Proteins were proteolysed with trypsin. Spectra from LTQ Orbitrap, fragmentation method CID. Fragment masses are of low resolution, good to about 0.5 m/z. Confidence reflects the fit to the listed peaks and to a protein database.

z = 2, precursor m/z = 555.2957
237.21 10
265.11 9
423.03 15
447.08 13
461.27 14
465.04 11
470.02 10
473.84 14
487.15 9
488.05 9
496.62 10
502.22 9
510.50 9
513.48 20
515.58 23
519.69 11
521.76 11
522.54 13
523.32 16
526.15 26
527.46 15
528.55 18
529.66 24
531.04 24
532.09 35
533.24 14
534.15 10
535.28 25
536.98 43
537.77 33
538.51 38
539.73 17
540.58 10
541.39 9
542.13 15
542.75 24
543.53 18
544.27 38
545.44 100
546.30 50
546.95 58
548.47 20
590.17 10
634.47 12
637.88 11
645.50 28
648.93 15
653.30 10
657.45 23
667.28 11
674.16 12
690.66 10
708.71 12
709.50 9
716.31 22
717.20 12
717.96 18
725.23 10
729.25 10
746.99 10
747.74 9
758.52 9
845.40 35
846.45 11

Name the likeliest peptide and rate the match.
YTEALADAKK 98%

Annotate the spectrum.
* 265.11 = b2+
* 447.08 = b4-H2O+
* 461.27 = y4+
* 465.04 = b4+
* 532.09 = y5+
* 533.24 = y5+ isotope
* 645.50 = y6+
* 716.31 = y7+
* 717.20 = y7+ isotope
* 845.40 = y8+
* 846.45 = y8+ isotope

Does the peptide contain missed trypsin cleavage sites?
The number of missed sites is 1: after K9.

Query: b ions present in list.
b2 and b4.